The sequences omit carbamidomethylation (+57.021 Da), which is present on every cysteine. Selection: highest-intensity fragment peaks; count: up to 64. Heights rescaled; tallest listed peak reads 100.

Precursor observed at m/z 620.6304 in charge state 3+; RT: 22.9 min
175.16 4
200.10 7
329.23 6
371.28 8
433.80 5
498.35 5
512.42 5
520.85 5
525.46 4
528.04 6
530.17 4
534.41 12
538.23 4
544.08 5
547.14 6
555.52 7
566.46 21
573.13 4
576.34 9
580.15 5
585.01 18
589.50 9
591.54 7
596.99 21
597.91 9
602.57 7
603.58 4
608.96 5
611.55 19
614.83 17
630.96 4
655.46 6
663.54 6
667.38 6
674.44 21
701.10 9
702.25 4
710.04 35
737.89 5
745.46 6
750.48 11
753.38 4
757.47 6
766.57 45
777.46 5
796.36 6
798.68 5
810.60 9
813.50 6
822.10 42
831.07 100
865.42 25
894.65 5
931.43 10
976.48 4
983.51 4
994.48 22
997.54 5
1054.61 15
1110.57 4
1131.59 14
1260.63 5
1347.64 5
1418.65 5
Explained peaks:
- y14++, 831.07
- y13++, 766.57
- y14-H2O++, 822.10
- y12++, 710.04
- y7, 865.42
- y8, 994.48
- y15+++, 596.99
- y9++, 566.46
- y11++, 674.44
- precursor-H2O+++, 614.83
- y9, 1131.59
- y4, 534.41
- y6, 750.48
- y12-H2O++, 701.10
- y3, 371.28
- b2, 200.10
- y5, 663.54
- b3, 329.23
- y13-H2O++, 757.47
- b13++, 745.46
- y11, 1347.64
- y12, 1418.65
- y10, 1260.63
- y8-H2O, 976.48
- y10++, 630.96
- b10, 1110.57
- y1, 175.16
Ranking:
- AKELASEHEDSEYPVR (very high, 99%)
Modified residues: none; Formula: C79H122N22O30; Precursor mass error: -0.2 ppm; Matched intensity: 65%; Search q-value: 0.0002; Residues the ladder does not order: P14-V15

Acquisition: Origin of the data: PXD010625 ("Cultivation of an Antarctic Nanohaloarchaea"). Conditions of this sample: run type: fraction series; organism: Candidatus Nanohaloarchaeum antarcticus with Halorubrum lacusprofundi (enrichment co-culture); material: cells (whole cell protein extract); extract: SDS-PAGE gel slice, in-gel trypsin digest; fraction: gel slice below 52 kDa. Cleaved with trypsin. The instrument in this experiment was Orbitrap Fusion Lumos. Fragment m/z values are accurate only to about 0.5.